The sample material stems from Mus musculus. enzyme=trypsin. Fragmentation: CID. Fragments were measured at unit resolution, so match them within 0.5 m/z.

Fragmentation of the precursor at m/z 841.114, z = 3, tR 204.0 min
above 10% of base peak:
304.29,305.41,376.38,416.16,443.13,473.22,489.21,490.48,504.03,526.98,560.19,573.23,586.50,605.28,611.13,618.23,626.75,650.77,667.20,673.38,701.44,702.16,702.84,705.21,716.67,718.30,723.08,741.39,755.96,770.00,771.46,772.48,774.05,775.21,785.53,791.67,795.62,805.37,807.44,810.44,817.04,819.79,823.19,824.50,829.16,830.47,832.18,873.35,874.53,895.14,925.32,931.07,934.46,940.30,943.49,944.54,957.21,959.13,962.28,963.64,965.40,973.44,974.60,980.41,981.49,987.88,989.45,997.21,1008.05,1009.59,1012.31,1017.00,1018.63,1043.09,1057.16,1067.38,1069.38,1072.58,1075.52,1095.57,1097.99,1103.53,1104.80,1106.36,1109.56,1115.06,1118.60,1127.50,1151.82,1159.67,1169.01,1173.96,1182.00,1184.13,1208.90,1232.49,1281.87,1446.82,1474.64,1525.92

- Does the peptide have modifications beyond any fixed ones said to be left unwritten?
  Yes: a TMT 6/10/11-plex tag on the N-terminus.

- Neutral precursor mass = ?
  By the relation M = (m/z − 1.00728) × 3, M is 2520.320 Da.

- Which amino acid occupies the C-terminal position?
  R (arginine).

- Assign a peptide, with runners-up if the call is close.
  [+229.1629]-FEVLGVPFSLQLWDTAGQER (0.99)

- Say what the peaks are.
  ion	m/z
y2+	304.29
y4+	489.21
y5+	560.19
b3+	605.28
b4+	718.30
y14++	824.50
b6+	874.53
b14++	931.07
y17++	959.13
y8+	962.28
b15++	981.49
b16++	1017.00
y9+	1075.52
b18++	1109.56
b8+	1118.60
b19++	1173.96
b11+	1446.82